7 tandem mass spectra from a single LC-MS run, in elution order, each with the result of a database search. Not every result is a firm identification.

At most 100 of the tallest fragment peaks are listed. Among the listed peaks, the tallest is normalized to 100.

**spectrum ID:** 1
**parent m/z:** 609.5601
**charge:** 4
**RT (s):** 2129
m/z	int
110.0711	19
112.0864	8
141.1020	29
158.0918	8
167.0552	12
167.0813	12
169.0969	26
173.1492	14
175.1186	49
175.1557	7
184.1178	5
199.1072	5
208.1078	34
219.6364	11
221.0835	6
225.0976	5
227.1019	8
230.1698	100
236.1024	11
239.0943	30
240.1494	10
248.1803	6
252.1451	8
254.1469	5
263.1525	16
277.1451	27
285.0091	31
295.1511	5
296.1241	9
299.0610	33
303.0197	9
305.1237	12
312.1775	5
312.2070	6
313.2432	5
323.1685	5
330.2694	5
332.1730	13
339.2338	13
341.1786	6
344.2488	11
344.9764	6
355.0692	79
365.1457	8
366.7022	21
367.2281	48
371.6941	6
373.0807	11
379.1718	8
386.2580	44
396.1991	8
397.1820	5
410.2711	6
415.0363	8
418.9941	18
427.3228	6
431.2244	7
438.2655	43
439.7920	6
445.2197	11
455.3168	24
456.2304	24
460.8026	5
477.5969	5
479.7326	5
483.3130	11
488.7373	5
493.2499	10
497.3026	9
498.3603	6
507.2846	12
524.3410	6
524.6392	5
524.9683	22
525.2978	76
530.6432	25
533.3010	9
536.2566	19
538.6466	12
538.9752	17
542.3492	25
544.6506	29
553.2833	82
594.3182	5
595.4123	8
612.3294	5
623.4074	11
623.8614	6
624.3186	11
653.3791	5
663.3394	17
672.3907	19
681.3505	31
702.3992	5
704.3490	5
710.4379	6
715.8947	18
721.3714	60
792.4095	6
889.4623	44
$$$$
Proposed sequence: (tmt)-HASSS(ph)PESPK(tmt)PAPAPGSHR (high)
Fragment ions: intact tag 230.17 | y5 553.28 | b3 525.30 | y7 721.37 | y1 175.12 | b1 367.23 | y9 889.46 | b2 438.27 | b5-H3PO4 681.35 | internal PA-CO 141.10 | y5^2+ 277.15 | internal PA 169.10 | internal SPK(tmt) 542.35 | internal PK(tmt) 455.32 | y4 456.23 | y11^2+ 672.39 | immonium H 110.07 | y5-NH3 536.26 | b3^2+ 263.15 | a1 339.23 | b3-H2O 507.28 | b2^2+ 219.64 | internal PK(tmt)PA 623.41 | y6 624.32 | a3 497.30 | internal PE 227.10 | immonium R-NH3 112.09 | y1-NH3 158.09 | internal PGSH 379.17 | y10^2+ 623.86 | a2 410.27 | internal SPK(tmt)-H2O 524.34 | internal PK(tmt)-CO 427.32 | b5-H3PO4^2+ 341.18 | y8 792.41 | b3-H2O^2+ 254.15 | y2-NH3 295.15 | y2 312.18 | b4-H2O 594.32 | internal PE-CO 199.11 | y7-NH3 704.35 | internal SH 225.10 | b4 612.33 | internal PAPG 323.17 | b1^2+ 184.12

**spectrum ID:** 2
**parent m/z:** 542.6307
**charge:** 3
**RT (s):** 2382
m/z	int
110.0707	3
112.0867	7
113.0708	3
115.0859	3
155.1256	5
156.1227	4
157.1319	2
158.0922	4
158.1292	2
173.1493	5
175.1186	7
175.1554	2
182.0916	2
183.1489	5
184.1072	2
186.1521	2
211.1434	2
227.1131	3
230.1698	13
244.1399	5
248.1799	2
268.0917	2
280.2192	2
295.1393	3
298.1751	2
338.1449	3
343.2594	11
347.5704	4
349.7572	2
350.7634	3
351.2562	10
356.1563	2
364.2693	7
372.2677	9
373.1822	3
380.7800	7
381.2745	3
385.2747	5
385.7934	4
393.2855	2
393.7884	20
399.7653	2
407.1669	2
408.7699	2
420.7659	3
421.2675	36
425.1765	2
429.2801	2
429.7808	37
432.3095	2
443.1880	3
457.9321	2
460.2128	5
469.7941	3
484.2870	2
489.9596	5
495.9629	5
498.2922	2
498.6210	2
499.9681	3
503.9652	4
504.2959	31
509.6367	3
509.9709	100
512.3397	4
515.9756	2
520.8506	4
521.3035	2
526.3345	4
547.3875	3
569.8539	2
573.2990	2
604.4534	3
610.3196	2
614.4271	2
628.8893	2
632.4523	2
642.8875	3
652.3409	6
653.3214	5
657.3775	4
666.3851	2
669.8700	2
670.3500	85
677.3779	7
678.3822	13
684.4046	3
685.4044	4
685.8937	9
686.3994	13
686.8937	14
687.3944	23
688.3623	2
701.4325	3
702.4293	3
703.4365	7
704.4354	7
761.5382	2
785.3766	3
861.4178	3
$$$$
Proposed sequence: (tmt)-K(tmt)RDPISES(ph)R (very high)
Fragment ions: precursor-H3PO4^3+ 509.97 | y6-H3PO4 670.35 | b3^2+ 429.78 | b3-NH3^2+ 421.27 | intact tag 230.17 | b2^2+ 372.27 | immonium R-NH3 112.09 | y1 175.12 | y4-H3PO4 460.21 | internal PI-CO 183.15 | y2-H3PO4 244.14 | b5-NH3^2+ 526.33 | y1-NH3 158.09 | b4-NH3^2+ 469.79 | y7-H3PO4 785.38 | b7^2+ 642.89 | y3-H3PO4 373.18 | internal PIS 298.18 | b6-NH3^2+ 569.85 | y5-H3PO4 573.30 | internal PI 211.14

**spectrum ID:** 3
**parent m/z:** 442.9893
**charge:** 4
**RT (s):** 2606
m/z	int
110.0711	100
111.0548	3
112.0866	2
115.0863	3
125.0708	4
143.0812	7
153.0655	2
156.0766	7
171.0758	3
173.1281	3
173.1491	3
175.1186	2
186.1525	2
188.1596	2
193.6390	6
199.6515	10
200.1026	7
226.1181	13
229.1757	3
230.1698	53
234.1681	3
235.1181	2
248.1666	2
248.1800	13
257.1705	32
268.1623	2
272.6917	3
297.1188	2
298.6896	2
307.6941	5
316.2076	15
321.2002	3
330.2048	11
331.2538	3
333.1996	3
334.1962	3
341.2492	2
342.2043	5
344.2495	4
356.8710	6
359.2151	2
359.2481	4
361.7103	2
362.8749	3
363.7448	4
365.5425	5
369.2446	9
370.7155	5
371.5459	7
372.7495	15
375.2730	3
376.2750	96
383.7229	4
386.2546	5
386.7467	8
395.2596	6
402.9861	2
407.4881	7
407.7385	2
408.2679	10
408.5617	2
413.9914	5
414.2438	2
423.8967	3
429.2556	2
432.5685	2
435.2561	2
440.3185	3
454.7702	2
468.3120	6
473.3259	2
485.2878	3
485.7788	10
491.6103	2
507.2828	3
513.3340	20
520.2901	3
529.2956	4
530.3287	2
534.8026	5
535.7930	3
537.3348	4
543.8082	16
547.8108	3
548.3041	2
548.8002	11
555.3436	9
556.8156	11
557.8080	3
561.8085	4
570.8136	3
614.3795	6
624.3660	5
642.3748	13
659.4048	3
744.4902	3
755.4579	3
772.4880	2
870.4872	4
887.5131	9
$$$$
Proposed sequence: (tmt)-RVSSLDTS(ph)THK(tmt) (low); (tmt)-RVSSLDT(ph)STHK(tmt) (low)
Positional isomers that this scan does not fully resolve.
Fragment ions for the leading candidate: immonium H 110.07 | y1 376.28 | intact tag 230.17 | y2^2+ 257.17 | y2 513.33 | b4-NH3 642.37 | b4^2+ 330.20 | b7-H2O^2+ 485.78 | b6 887.51 | b3-NH3 555.34 | b5^2+ 386.75 | b1^2+ 193.64 | b2-NH3 468.31 | y3 614.38 | y4-H3PO4^2+ 342.20 | y3^2+ 307.69 | y1-NH3 359.25 | b8-H3PO4^2+ 529.30 | b6-NH3 870.49 | a5 744.49 | b4-H2O^2+ 321.20 | b2-H2O^2+ 234.17 | b4 659.40 | b5-NH3 755.46 | b5 772.49 | b6-H2O^2+ 435.26 | y3-H2O^2+ 298.69 | immonium R-NH3 112.09

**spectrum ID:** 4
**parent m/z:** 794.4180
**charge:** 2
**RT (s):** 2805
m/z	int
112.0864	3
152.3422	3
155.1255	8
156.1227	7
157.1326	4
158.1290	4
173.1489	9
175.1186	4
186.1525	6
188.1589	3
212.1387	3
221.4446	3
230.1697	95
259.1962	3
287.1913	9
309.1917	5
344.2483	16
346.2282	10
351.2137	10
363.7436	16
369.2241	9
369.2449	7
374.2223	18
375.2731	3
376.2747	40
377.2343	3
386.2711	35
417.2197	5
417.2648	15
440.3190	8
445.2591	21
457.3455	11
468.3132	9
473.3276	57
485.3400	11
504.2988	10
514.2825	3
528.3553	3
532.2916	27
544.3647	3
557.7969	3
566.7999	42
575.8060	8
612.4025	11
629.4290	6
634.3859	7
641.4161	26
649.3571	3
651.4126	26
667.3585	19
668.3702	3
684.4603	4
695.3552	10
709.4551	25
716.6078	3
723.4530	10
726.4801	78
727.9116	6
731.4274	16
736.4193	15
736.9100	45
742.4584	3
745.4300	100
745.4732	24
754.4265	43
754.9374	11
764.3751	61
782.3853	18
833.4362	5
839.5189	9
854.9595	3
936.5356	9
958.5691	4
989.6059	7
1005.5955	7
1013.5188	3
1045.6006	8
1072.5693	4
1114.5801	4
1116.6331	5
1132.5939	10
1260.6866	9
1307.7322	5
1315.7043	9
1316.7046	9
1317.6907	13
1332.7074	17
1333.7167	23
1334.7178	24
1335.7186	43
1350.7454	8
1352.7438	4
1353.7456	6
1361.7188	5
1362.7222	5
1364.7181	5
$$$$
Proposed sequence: (tmt)-GSASYS(ph)PPRK(tmt) (very high)
Fragment ions: precursor-H3PO4^2+ 745.43 | intact tag 230.17 | y4 726.48 | b6-H3PO4 764.38 | y1 376.27 | b4 532.29 | y4-NH3 709.46 | b3 445.26 | a5 667.36 | b2 374.22 | a3 417.26 | y3-NH3 612.40 | a2 346.23 | b5 695.36 | a4 504.30 | internal PPR 351.21 | b1 287.19 | y7-H3PO4 1045.60 | y3 629.43 | y8-H3PO4 1116.63 | b9-H3PO4 1114.58 | y6-H3PO4 958.57 | b4-H2O 514.28 | immonium R-NH3 112.09 | b9-H3PO4^2+ 557.80 | a1 259.20

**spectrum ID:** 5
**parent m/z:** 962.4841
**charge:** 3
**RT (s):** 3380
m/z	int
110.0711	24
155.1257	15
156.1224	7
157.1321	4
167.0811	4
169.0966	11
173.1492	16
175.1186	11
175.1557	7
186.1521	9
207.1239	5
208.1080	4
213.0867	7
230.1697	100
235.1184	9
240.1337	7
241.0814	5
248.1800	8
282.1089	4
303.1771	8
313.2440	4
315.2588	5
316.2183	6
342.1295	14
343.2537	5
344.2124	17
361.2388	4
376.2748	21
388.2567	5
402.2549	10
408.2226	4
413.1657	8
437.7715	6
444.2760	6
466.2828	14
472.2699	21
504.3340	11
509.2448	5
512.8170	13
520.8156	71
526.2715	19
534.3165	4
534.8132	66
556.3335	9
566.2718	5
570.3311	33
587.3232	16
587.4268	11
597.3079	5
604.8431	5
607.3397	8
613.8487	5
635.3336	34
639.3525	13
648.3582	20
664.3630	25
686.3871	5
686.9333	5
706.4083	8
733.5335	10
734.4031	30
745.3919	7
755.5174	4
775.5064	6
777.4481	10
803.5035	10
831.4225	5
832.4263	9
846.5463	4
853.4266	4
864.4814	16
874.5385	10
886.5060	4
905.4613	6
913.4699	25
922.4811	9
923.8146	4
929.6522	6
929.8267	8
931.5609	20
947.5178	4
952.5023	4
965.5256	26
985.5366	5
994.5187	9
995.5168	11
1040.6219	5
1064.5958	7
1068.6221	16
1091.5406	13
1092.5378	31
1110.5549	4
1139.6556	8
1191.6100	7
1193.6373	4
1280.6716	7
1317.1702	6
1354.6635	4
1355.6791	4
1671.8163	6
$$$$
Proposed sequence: (tmt)-K(tmt)SEAGHASS(ph)PDSEVTSLC(cam)QK(tmt) (moderate); (tmt)-K(tmt)SEAGHAS(ph)SPDSEVTSLC(cam)QK(tmt) (very low)
Positional isomers that this scan does not fully resolve.
Fragment ions for the leading candidate: intact tag 230.17 | b6^2+ 534.81 | b7^2+ 570.33 | y6 965.53 | y3 664.36 | immonium H 110.07 | y1 376.27 | b5 931.56 | b9-H3PO4^2+ 648.36 | y5 864.48 | b6 1068.62 | b5^2+ 466.28 | y2 504.33 | b1 587.43 | b3 803.50 | y4 777.45 | b4 874.54 | b3^2+ 402.25 | precursor-H3PO4^3+ 929.83 | b7 1139.66 | y9 1280.67 | y7 1064.60 | a3 775.51 | b4^2+ 437.77 | a6 1040.62 | b8^2+ 613.85 | b8-H2O^2+ 604.84 | a4 846.55 | y6-H2O 947.52 | y8 1193.64

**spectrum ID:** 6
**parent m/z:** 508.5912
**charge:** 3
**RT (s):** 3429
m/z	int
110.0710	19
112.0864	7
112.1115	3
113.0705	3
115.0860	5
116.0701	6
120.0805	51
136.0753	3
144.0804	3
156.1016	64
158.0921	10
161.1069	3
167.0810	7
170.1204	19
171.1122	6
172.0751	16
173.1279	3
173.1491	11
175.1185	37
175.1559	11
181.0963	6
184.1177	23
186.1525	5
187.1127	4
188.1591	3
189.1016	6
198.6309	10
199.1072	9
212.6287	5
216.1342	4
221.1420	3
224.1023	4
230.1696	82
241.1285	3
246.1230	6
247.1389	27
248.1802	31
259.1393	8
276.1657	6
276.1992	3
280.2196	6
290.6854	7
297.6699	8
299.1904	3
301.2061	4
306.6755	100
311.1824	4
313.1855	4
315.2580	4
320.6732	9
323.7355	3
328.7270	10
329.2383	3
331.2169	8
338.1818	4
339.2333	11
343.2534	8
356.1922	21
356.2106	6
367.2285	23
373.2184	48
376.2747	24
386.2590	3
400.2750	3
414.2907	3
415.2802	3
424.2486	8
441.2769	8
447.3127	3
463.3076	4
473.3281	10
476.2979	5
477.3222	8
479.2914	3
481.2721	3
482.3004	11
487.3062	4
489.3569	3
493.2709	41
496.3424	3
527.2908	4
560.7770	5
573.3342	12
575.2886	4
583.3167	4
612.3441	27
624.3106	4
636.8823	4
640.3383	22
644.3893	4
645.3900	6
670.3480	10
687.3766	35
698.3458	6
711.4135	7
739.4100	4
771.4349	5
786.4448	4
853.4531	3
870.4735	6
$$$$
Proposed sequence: no confident match

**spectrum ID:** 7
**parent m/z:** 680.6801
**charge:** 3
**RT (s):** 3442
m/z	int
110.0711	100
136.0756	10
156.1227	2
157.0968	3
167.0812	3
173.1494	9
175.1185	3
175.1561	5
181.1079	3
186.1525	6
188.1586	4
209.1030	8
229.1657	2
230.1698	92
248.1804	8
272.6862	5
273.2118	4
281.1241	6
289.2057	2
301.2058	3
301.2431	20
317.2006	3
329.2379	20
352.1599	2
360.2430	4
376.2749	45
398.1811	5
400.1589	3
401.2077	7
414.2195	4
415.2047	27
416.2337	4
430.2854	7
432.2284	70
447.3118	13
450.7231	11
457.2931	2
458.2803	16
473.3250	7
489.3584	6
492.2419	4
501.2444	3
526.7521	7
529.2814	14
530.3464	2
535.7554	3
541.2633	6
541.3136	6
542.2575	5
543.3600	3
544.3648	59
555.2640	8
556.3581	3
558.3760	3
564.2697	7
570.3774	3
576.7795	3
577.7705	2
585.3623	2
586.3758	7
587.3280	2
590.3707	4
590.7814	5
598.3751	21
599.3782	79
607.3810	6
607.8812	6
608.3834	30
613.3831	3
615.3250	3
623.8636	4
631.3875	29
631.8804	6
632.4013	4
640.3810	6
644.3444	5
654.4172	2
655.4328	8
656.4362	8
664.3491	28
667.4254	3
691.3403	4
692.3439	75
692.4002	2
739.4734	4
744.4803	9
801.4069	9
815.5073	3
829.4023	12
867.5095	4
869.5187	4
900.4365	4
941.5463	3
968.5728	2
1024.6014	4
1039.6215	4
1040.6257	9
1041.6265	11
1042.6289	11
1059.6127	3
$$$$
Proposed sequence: (tmt)-SDPYHAT(ph)SGALSPAK(tmt) (moderate); (tmt)-SDPYHATS(ph)GALSPAK(tmt) (very low)
Positional isomers that this scan does not fully resolve.
Fragment ions for the leading candidate: immonium H 110.07 | intact tag 230.17 | b4 692.34 | b2 432.23 | y3 544.36 | y1 376.27 | a4 664.35 | b5^2+ 415.20 | b3 529.28 | y2 447.31 | b5 829.40 | b6^2+ 450.72 | immonium Y 136.08 | y5 744.48 | a5 801.41 | internal HA 209.10 | y2-NH3 430.29 | b9-H3PO4^2+ 564.27 | internal PYH 398.18 | y3^2+ 272.69 | b7-H3PO4^2+ 492.24 | b2-H2O 414.22 | b6 900.44 | b1 317.20 | internal HA-CO 181.11 | y4-H2O 613.38 | b8-H3PO4^2+ 535.76 | a1 289.21

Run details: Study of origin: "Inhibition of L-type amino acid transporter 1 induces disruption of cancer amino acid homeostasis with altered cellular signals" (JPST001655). The sample comes from Homo sapiens. Experimental condition: material: biliary tract cancer cells; strain: KKU-100; time: 15 min; extract: Fe(III)-IMAC phosphopeptide enrichment. Enzyme: trypsin. Data acquired on Q Exactive.